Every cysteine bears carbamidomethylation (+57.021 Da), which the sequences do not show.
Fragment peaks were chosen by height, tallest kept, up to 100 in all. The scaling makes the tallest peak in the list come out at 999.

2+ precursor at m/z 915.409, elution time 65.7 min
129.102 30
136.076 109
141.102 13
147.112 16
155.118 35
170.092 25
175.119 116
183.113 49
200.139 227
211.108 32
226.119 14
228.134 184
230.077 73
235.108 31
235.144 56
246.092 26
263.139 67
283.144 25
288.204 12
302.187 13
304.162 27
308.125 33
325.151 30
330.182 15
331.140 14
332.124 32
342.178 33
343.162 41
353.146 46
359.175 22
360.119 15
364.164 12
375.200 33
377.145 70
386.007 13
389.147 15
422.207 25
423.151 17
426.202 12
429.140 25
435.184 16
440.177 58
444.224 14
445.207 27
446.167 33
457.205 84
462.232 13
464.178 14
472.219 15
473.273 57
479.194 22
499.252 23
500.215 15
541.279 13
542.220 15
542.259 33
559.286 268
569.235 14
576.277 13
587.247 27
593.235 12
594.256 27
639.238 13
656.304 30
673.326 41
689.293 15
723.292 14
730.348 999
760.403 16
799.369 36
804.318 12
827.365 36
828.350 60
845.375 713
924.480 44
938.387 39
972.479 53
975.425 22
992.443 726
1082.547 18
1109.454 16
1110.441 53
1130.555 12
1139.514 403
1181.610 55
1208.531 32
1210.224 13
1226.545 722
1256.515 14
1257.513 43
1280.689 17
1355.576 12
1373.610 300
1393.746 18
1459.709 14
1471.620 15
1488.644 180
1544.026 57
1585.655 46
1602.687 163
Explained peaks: 175.12 [y1], 304.16 [y2], 375.20 [y3], 462.23 [y4], 559.29 [y5], 673.33 [y6], 730.35 [y7], 845.38 [y8], 992.44 [y9], 1139.51 [y10], 1226.55 [y11], 1373.61 [y12], 1488.64 [y13], 1602.69 [y14], 228.13 [b2], 342.18 [b3], 457.21 [b4], 444.22 [y4-18], 445.21 [y4-17], 541.28 [y5-18], 542.26 [y5-17], 656.30 [y6-17], 827.37 [y8-18], 828.35 [y8-17], 975.43 [y9-17], 1208.53 [y11-18], 1471.62 [y13-17], 1585.66 [y14-17], 211.11 [b2-17], 325.15 [b3-17], 440.18 [b4-17], 587.25 [b5-17], 200.14 [a2], 230.08 [int ND], 235.11 [int FS], 343.16 [int LND], 377.15 [int NDF], 464.18 [int NDFS]
Peptide call: NLNDFSFFN(+0.98)GNPSAER (0.99)
Modifications: deamidation on N9
Calculated monoisotopic mass: 1828.8016 Da
Explained intensity: 78%
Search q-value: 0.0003
Precursor neutral mass: 1828.803 Da
Order not fixed by the main ion series: N1-L2

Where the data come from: Digestion protease: trypsin. Which instrument? Q Exactive.